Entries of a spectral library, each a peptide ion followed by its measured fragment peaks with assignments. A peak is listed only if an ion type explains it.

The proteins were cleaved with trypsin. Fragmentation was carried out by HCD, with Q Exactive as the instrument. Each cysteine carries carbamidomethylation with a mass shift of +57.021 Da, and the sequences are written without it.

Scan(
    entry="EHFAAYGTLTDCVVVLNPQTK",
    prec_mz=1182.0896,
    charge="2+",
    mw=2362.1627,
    mz=np.array([110.071,226.119,248.162,249.099,267.109,327.166,396.168,414.178,455.264,467.205,473.273,485.215,528.259,538.242,556.253,570.288,587.316,691.320,700.399,701.303,719.314,776.340,799.470,859.368,877.379,898.538,972.467,990.475,1091.523,1117.566,1157.643,1173.100,1206.542,1272.657,1373.711,1465.641,1486.818,1546.683,1564.722,1587.837,1644.866,1663.789,1776.883,1807.939,1873.898,1878.972,1950.018,2097.092]),
    intensity=np.array([62,115,89,280,664,98,175,638,54,243,1000,391,103,254,581,96,477,125,368,64,398,153,288,92,121,160,111,104,73,52,146,169,76,135,268,97,139,66,133,101,448,136,113,243,69,162,135,91]),
    ion=["imm H","PQ internal","y2+","b2-H2O+","b2+","PQT internal","b3-H2O+","b3+","y4-H2O+","b4-H2O+","y4+","b4+","a5+","b5-H2O+","b5+","y5-NH3+","y5+","a6+","y6+","b6-H2O+","b6+","b7+","y7+","b8-H2O+","b8+","y8+","b9-H2O+","b9+","b10+","y20++","y10+","precursor-H2O++","b11+","y11+","y12+","b13+","y13+","b14-H2O+","b14+","y14+","y15+","b15+","b16+","y16+","b17-NH3+","y17+","y18+","y19+"]
)
Estimated probability: 99%

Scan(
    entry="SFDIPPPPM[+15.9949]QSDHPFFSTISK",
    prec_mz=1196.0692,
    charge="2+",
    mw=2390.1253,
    mz=np.array([195.113,201.123,207.113,234.145,235.108,350.135,435.224,463.218,532.278,535.310,560.276,657.322,682.379,819.383,835.914,867.913,884.445,916.442,926.501,932.966,955.958,964.967,1063.562,1670.817,1831.888,1864.937,1928.935]),
    intensity=np.array([48,61,67,45,102,590,79,52,72,66,52,43,41,19,139,247,87,171,127,405,73,1000,108,60,125,80,109]),
    ion=["PP internal","IS internal","a2+","y2+","b2+","b3+","a4+","b4+","a5+","y5+","b5+","b6+","y6+","y14++","y15-CH4SO++","y15++","y16-CH4SO++","y16++","y8+","y17-CH4SO++","y17-H2O++","y17++","y9+","y15-CH4SO+","y16+","y17-CH4SO+","y17+"]
)
Estimated probability: 99%